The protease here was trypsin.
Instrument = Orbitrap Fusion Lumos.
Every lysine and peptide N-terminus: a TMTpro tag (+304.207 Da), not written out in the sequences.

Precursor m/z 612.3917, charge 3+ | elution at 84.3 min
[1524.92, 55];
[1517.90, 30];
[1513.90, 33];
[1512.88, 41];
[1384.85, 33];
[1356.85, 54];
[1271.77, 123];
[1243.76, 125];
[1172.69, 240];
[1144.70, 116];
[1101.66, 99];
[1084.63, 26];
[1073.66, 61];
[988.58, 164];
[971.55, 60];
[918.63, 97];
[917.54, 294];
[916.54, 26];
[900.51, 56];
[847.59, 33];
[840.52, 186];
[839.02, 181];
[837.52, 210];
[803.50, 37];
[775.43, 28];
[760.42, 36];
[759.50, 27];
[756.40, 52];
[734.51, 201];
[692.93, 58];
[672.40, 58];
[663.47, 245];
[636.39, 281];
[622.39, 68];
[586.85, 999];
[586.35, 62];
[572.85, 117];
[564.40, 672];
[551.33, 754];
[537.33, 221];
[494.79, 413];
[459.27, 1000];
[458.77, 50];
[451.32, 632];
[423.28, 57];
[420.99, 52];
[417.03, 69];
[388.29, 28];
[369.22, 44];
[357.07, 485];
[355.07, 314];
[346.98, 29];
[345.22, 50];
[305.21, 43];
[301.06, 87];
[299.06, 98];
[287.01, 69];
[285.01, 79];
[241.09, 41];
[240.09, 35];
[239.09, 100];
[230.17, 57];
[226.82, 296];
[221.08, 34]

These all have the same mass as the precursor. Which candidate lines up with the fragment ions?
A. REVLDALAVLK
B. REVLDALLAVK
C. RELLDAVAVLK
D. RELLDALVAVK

Answer: A
Ion types: b and y; matched: 19 for A, 13 for B, 12 for C and 3 for D.

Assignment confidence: 99%
Interpreted peaks: intact tag (305.21), b3++ (345.22), y1+ (451.32), b5++ (459.27), b6++ (494.79), b7++ (551.33), y2+ (564.40), b8++ (586.85), b9++ (636.39), y3+ (663.47), b3-NH3+ (672.40), b10++ (692.93), y4+ (734.51), y5+ (847.59), b5-NH3+ (900.51), b5+ (917.54), y6+ (918.63), b6-NH3+ (971.55), b6+ (988.58), a7+ (1073.66), b7-NH3+ (1084.63), b7+ (1101.66), a8+ (1144.70), b8+ (1172.69), a9+ (1243.76), b9+ (1271.77), y10-H2O+ (1356.85), b10+ (1384.85)